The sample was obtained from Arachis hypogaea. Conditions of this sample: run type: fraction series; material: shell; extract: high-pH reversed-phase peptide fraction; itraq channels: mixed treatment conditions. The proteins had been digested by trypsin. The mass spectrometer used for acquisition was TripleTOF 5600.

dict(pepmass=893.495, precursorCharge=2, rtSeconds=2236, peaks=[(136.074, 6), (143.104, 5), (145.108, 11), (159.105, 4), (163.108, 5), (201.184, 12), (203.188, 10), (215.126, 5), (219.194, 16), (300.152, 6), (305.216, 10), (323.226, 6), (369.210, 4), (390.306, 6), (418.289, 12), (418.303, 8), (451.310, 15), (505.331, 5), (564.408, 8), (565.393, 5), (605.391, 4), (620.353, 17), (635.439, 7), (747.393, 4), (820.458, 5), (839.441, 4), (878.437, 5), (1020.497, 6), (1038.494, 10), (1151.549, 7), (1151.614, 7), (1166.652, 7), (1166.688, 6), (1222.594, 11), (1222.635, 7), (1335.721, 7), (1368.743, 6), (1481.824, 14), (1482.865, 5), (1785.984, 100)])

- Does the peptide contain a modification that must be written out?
  Yes. Mods: an iTRAQ 8-plex tag on the N-terminus and an iTRAQ 8-plex tag on K11.

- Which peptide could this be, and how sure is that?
  [iTRAQ8plex]-LSDAESMIALK[iTRAQ8plex] (confidence 99%)

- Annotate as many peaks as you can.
  451.310: y1, 564.408: y2, 635.439: y3, 1166.688: y8, 1368.743: y10, 418.303: b1, 505.331: b2, 620.353: b3, 1038.494: b7, 1151.614: b8, 1222.635: b9, 1335.721: b10, 1020.497: b7-18, 390.306: a1, 305.216: intact tag

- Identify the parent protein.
  NADH dehydrogenase [ubiquinone] iron-sulfur protein 1, mitochondrial (Ahy_A03g011295, A0A445DQB8), residues 385 to 395; it is shared, with other genes numbering 1.

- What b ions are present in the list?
  b1, b2, b3, b7, b8, b9 and b10.